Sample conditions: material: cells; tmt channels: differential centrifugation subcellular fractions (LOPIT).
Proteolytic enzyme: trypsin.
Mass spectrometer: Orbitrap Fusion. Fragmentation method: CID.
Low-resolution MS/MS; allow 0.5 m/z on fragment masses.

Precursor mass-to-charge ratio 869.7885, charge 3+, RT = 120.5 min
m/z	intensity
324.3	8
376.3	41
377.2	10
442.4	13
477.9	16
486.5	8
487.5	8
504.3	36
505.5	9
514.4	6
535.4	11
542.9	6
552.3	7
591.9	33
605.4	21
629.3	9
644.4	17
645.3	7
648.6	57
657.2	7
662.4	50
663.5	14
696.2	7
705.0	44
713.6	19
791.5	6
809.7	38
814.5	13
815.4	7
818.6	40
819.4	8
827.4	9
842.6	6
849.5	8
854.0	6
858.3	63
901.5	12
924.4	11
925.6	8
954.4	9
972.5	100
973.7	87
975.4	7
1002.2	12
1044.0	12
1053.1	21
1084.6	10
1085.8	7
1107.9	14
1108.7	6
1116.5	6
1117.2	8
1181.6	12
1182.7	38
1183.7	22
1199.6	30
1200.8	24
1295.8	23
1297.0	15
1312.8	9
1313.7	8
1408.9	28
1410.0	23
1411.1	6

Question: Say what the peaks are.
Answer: 376.3 is y1, 504.3 is y2, 605.4 is y3, 662.4 is y4, 924.4 is y6, 1084.6 is y7, 542.9 is y7²⁺, 1199.6 is y8, 713.6 is y10²⁺, 818.6 is y12²⁺, 854.0 is y13²⁺, 514.4 is b3, 629.3 is b4, 814.5 is b6, 901.5 is b7, 972.5 is b8, 535.4 is b9²⁺, 1182.7 is b10, 591.9 is b10²⁺, 1295.8 is b11, 648.6 is b11²⁺, 1408.9 is b12, 705.0 is b12²⁺, 842.6 is b14²⁺, 973.7 is b16²⁺, 1002.2 is b17²⁺, 644.4 is y4-H2O, 791.5 is y5-H2O, 1181.6 is y8-H2O, 954.4 is b8-H2O, 809.7 is y12-H2O²⁺ or y5, 377.2 is y1 13C, 505.5 is y2 13C, 645.3 is y4-H2O 13C, 663.5 is y4 13C, 815.4 is b6 13C, 925.6 is y6 13C, 1085.8 is y7 13C, 1183.7 is b10 13C, 1200.8 is y8 13C, 1297.0 is b11 13C, 1410.0 is b12 13C

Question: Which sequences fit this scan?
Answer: [+229.1629]-QGVDGQSAPILIDC[+57.0215]DFGTQK[+229.1629]
Confidence: 99%

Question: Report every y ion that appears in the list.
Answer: y1, y2, y3, y4, y6, y7, y8, y10, y12 and y13.

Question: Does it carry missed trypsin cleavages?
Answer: It has none.

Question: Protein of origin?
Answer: Sulfurtransferase (PAPYR_10709, A0ABQ8U5C7), residues 113 to 132.

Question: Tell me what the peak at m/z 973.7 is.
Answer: m/z 973.7 is due to b16²⁺, that is, the first 16 residues (QGVDGQSAPILIDCDF), charge 2+.